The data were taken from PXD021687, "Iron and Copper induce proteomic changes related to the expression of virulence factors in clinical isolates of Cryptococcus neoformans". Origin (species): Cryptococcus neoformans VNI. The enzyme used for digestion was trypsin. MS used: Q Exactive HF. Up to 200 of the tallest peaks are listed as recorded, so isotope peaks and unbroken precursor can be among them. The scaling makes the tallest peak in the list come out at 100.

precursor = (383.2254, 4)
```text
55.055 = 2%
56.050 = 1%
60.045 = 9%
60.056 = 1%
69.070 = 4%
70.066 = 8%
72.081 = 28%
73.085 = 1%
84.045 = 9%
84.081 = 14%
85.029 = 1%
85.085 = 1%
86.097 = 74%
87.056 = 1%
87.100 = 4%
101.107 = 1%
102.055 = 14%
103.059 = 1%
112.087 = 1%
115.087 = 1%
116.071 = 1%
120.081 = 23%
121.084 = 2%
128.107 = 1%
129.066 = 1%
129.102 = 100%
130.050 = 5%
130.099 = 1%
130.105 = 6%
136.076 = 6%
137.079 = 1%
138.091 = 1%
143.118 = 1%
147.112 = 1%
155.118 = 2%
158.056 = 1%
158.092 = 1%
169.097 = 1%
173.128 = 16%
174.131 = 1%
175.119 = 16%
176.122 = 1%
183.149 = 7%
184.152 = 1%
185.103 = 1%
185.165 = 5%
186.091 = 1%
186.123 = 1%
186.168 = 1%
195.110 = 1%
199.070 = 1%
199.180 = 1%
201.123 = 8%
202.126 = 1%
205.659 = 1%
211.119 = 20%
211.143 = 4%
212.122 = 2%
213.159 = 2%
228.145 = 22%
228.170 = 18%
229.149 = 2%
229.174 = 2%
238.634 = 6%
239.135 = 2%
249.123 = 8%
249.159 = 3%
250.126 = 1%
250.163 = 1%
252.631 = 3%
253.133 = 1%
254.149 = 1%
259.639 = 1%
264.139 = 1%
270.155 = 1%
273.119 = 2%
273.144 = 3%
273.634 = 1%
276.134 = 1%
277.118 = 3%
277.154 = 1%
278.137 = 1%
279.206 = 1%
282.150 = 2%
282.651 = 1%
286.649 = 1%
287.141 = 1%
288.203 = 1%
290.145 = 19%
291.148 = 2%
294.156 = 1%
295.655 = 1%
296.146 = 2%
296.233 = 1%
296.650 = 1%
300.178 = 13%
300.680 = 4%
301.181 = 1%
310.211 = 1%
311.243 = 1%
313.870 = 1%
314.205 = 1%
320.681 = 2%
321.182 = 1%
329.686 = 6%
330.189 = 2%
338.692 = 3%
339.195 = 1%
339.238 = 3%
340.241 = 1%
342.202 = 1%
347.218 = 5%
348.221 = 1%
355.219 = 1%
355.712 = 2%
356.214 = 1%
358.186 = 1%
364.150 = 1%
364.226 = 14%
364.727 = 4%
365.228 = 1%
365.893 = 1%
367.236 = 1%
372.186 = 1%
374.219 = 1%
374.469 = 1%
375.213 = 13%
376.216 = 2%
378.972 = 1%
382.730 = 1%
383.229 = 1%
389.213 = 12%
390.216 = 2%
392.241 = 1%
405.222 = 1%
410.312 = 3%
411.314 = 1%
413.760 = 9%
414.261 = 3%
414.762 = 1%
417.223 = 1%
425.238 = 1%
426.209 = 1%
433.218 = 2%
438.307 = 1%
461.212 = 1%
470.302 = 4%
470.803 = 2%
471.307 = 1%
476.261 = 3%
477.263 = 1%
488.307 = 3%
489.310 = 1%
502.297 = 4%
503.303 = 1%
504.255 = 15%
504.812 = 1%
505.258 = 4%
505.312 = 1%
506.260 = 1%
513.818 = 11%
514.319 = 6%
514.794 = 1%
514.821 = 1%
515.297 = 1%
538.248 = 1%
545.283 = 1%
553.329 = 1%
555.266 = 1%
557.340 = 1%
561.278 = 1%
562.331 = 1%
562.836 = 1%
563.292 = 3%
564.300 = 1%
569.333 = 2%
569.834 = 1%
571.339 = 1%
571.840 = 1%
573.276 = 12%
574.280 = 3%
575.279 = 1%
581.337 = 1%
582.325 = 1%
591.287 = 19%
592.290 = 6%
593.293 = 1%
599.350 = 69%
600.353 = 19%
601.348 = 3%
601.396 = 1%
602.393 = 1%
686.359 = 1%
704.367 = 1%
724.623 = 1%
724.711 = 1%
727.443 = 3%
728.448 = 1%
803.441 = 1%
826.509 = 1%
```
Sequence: ARFESIVKPLVDR [almost certain, 99%]
Calculated mass: 1528.8726 Da
Precursor mass error: -0.0 ppm
Cleavages seen: 11 of 12
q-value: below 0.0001
Protein's organism: Cryptococcus neoformans
Neutral mass: 1528.872 Da
Stretches of unproven order: A1-R2
Peak annotations: [(175.119, "y1"), (290.145, "y2"), (389.213, "y3"), (195.110, "y3²⁺"), (502.297, "y4"), (599.350, "y5"), (300.178, "y5²⁺"), (727.443, "y6"), (364.226, "y6²⁺"), (826.509, "y7"), (413.760, "y7²⁺"), (470.302, "y8²⁺"), (313.870, "y8³⁺"), (513.818, "y9²⁺"), (228.145, "b2"), (375.213, "b3"), (504.255, "b4"), (252.631, "b4²⁺"), (591.287, "b5"), (296.146, "b5²⁺"), (704.367, "b6"), (803.441, "b7"), (514.794, "b9²⁺"), (571.339, "b10²⁺"), (158.092, "y1-NH3"), (273.119, "y2-NH3"), (372.186, "y3-NH3"), (581.337, "y5-H2O"), (582.325, "y5-NH3"), (355.219, "y6-H2O²⁺"), (355.712, "y6-NH3²⁺"), (504.812, "y9-H2O²⁺"), (569.333, "y10-H2O²⁺"), (211.119, "b2-NH3"), (358.186, "b3-NH3"), (573.276, "b5-H2O"), (287.141, "b5-H2O²⁺"), (686.359, "b6-H2O"), (562.331, "b10-H2O²⁺"), (347.218, "a3"), (476.261, "a4"), (563.292, "a5"), (378.972, "precursor-NH3⁴⁺"), (173.128, "SI-CO internal"), (183.149, "PL-CO internal"), (185.165, "IV-CO internal"), (201.123, "SI internal"), (211.143, "PL internal"), (213.159, "IV internal"), (228.170, "VK internal"), (249.123, "FE-CO internal"), (277.118, "FE internal"), (310.211, "PLV internal"), (339.238, "KPL internal"), (364.150, "FES internal"), (425.238, "PLVD internal"), (433.218, "RFE internal"), (438.307, "IVKP internal"), (60.045, "immonium S"), (70.066, "immonium P"), (72.081, "immonium V"), (84.045, "immonium E-H2O"), (84.081, "immonium K-NH3"), (86.097, "immonium L/I"), (101.107, "immonium K"), (102.055, "immonium E"), (112.087, "immonium R-NH3"), (120.081, "immonium F"), (73.085, "immonium V M+1"), (85.085, "immonium K-NH3 M+1"), (87.100, "immonium L/I M+1"), (103.059, "immonium E M+1"), (121.084, "immonium F M+1"), (174.131, "SI-CO internal M+1"), (176.122, "y1 M+1"), (184.152, "PL-CO internal M+1"), (186.168, "IV-CO internal M+1"), (202.126, "SI internal M+1"), (212.122, "b2-NH3 M+1"), (229.149, "b2 M+1"), (229.174, "VK internal M+1"), (250.126, "FE-CO internal M+1"), (253.133, "b4²⁺ M+1"), (291.148, "y2 M+1"), (296.650, "b5²⁺ M+1"), (300.680, "y5²⁺ M+1"), (301.181, "y5²⁺ M+2"), (314.205, "y8³⁺ M+1"), (340.241, "KPL internal M+1"), (348.221, "a3 M+1"), (356.214, "y6-NH3²⁺ M+1"), (364.727, "y6²⁺ M+1"), (365.228, "y6²⁺ M+2"), (376.216, "b3 M+1"), (390.216, "y3 M+1"), (414.261, "y7²⁺ M+1"), (414.762, "y7²⁺ M+2"), (470.803, "y8²⁺ M+1"), (471.307, "y8²⁺ M+2"), (477.263, "a4 M+1"), (503.303, "y4 M+1"), (505.258, "b4 M+1"), (505.312, "y9-H2O²⁺ M+1"), (506.260, "b4 M+2"), (514.319, "y9²⁺ M+1"), (514.821, "y9²⁺ M+2"), (515.297, "b9²⁺ M+1"), (562.836, "b10-H2O²⁺ M+1"), (564.300, "a5 M+1"), (569.834, "y10-H2O²⁺ M+1"), (571.840, "b10²⁺ M+1"), (574.280, "b5-H2O M+1"), (575.279, "b5-H2O M+2"), (592.290, "b5 M+1"), (593.293, "b5 M+2"), (600.353, "y5 M+1"), (728.448, "y6 M+1")]